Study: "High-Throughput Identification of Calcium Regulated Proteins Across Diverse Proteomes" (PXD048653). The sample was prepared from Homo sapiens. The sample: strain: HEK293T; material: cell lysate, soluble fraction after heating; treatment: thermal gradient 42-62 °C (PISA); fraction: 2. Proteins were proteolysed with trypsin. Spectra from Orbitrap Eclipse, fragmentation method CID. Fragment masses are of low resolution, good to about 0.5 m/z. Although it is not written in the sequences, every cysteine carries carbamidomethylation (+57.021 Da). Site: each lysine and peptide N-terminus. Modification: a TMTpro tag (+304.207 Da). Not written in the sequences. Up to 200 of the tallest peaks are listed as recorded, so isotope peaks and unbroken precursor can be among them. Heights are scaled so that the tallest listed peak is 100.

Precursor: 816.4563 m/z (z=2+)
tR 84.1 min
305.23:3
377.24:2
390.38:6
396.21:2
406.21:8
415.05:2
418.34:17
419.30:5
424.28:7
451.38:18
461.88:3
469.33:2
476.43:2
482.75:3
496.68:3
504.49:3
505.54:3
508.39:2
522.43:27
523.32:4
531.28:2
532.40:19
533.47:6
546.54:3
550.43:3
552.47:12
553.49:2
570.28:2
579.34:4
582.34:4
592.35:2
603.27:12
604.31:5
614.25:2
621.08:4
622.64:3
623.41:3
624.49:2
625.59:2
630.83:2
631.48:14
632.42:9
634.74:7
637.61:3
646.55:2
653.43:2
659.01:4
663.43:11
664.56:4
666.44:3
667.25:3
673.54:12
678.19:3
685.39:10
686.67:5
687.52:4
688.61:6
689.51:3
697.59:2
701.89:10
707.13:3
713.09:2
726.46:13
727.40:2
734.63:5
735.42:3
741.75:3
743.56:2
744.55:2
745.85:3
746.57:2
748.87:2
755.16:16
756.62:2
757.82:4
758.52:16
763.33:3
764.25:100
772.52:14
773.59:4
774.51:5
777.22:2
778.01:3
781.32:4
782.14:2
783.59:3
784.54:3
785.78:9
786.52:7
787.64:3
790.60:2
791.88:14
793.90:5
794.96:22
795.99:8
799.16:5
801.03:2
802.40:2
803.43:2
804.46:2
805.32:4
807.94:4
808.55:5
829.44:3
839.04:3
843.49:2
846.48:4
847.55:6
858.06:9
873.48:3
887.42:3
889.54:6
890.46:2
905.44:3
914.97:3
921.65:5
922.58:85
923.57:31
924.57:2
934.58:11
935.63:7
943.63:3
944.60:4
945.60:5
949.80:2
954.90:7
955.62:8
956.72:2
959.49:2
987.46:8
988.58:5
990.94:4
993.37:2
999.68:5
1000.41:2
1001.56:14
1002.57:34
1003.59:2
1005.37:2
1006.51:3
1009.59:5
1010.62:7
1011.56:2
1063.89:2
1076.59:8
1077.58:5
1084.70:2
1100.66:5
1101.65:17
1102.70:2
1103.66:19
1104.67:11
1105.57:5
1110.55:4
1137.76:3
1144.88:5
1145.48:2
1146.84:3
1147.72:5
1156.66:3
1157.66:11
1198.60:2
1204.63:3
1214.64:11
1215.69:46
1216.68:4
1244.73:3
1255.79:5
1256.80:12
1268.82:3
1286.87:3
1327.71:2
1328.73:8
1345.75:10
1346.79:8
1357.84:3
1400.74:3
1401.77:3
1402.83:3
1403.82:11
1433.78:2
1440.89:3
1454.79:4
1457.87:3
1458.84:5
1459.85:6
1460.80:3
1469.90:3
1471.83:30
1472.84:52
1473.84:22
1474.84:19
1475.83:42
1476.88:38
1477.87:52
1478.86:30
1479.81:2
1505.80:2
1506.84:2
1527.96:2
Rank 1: LNVGGTYFVTTR
Match confidence: probable
Mods: only the fixed ones
Elemental formula: C68[13C]7H119N17[15N]2O21
Backbone bonds with an ion: 10 of 11
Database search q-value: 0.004
Protein: BTB/POZ domain-containing protein KCTD2 (KCTD2, Q14681)
Species: Homo sapiens
Precursor neutral mass: 1630.898 Da
Order taken from the database: none
Peaks accounted for:
  532.40 b2
  418.34 b1
  1001.56 y9
  631.48 b3
  603.27 a3
  1214.64 y11
  786.52 y6
  533.47 b2 isotope
  390.38 a1
  688.61 b4
  419.30 b1 isotope
  1009.59 b7
  1255.79 b9
  1100.66 y10
  846.48 b6
  944.60 y8
  787.64 y6 isotope
  689.51 b4 isotope
  504.49 a2
  1457.87 b11
  887.42 y7
  1156.66 b8
  377.24 y3